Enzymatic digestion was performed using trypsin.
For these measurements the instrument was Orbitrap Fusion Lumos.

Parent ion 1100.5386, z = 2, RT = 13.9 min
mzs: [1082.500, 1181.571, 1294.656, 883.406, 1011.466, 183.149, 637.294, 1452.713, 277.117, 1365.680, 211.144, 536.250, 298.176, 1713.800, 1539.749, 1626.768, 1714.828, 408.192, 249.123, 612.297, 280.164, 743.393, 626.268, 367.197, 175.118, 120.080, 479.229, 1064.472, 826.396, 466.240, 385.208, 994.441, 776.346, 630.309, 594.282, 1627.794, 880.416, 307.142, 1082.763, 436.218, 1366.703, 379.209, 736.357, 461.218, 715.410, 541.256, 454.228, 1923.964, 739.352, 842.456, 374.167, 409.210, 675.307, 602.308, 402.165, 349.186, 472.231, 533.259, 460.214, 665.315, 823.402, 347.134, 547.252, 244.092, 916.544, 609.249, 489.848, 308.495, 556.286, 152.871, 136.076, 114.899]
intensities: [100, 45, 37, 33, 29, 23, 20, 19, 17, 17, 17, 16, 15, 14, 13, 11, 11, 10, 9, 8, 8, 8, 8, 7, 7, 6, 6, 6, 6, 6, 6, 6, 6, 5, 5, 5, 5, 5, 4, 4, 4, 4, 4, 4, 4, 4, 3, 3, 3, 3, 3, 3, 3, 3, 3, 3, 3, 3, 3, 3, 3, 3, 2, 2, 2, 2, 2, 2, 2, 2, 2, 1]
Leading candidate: FEPLSSSSALVAQGSLC[Carbamidomethyl]SGFR
Certainty: 99%
Modified residues: carbamidomethylation on C17 | Theoretical neutral mass: 2199.0630 Da | Precursor error: -0.2 ppm | Backbone bonds with an ion: 18 of 20 | Stretches of unproven order: F1-E2, G19-F20
Fragment assignments: Imm-F (120.08); y1 (175.12); internal PL-CO (183.15); internal PL (211.14); a2 (249.12); b2 (277.12); internal PLS-H2O (280.16); internal PLS (298.18); b3 (374.17); y3 (379.21); internal PLSS (385.21); y4 (466.24); b5-H2O (556.29); y5-NH3 (609.25); y5 (626.27); y6 (739.35); y7 (826.40); y8 (883.41); y9-NH3 (994.44); y9 (1011.47); y10 (1082.50); y11 (1181.57); y12 (1294.66); y13 (1365.68); y14 (1452.71); y15 (1539.75); y16 (1626.77); y17 (1713.80); y19 (1923.96)